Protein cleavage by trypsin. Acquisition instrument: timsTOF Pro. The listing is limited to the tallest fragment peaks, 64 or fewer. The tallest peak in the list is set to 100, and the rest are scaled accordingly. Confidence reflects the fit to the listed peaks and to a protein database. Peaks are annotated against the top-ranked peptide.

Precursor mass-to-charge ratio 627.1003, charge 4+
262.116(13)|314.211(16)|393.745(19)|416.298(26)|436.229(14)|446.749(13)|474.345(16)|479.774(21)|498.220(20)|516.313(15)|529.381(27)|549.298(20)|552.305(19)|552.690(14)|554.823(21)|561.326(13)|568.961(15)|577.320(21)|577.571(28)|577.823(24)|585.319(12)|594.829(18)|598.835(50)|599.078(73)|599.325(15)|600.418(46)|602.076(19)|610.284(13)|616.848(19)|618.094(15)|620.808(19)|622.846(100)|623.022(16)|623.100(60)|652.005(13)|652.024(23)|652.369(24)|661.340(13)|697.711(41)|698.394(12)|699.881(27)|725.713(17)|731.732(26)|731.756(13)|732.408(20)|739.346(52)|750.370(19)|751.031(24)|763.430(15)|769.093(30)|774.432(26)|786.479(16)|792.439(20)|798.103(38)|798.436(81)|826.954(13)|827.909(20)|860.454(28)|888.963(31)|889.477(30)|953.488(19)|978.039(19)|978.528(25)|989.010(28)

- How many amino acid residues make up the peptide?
  The peptide has 23 residues.

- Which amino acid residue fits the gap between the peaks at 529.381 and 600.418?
  The residue matching the gap of 71.037 is alanine (A), residue mass 71.037.

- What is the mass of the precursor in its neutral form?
  Applying (m/z − 1.00728) × 4 yields 2504.372 Da.

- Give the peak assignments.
  622.846 [precursor-NH3++++] | 798.436 [y22+++ isotope] | 623.100 [precursor-NH3++++ isotope] | 600.418 [y5] | 697.711 [y19+++] | 798.103 [y22+++] | 888.963 [b17++] | 769.093 [y21+++] | 860.454 [b16++] | 989.010 [b19++] | 529.381 [y4] | 774.432 [b14++] | 416.298 [y3] | 652.024 [y18+++] | 554.823 [b10++] | 479.774 [y9++] | 393.745 [y7++] | 552.305 [b5] | 953.488 [b18++] | 594.829 [b11-NH3++] | 786.479 [y7] | 314.211 [b3] | 623.022 [y17+++] | 826.954 [y15++] | 585.319 [y16+++]

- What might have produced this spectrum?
  ISLTHSLTRVPINDGN(deam)GEAILKR
Confidence in the match: 95%

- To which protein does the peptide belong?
  Complement C3 (C3, Q2UVX4), residues 281 to 303.

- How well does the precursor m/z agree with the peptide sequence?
  The expected m/z is 627.1000, making the error +0.4 ppm.

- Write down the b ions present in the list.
  b3, b5, b10, b14, b16, b17, b18 and b19.

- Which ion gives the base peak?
  The annotation at m/z 622.846 is precursor-NH3++++, which stands for the whole peptide after loss of ammonia.